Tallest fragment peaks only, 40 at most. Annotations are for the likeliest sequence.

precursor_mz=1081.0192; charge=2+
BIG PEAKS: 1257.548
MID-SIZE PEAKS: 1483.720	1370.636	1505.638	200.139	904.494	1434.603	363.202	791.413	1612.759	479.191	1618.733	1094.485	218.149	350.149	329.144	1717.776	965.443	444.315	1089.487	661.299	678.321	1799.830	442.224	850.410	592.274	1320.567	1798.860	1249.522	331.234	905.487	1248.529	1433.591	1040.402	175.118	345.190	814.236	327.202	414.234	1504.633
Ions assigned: 218.149 y2 +AK, 331.234 y3 +I, 444.315 y4 +L, 850.410 y7 +C[Carbamidomethyl]MD, 965.443 y8 +D, 1094.485 y9 +E, 1257.548 y10 +Y, 1370.636 y11 +I, 1483.720 y12 +L, 1612.759 y13 +E, 1798.860 y14 +W, 200.139 b2 +AK, 363.202 b3 +Y, 678.321 b5 +WE, 791.413 b6 +L, 904.494 b7 +I, 345.190 b3-H2O, 661.299 b5-NH3, 350.149 int. YW, 479.191 int. YWE, 592.274 int. YWEL
Peptide candidates:
- AKYWELIYEDC[Carbamidomethyl]MDLIAK	99%
Elemental formula: C99H149N21O29S2
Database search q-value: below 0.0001
Protein match: Citrate synthase, mitochondrial (Cs, Q9CZU6)
Organism: Mus musculus
Measured neutral mass: 2160.024 Da
Order not fixed by the main ion series: A1-K2, C11-D13, A16-K17

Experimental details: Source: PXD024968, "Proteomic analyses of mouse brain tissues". The sample was obtained from Mus musculus. Digestion enzyme: trypsin. The instrument in this experiment was Q Exactive HF; ions were fragmented by HCD.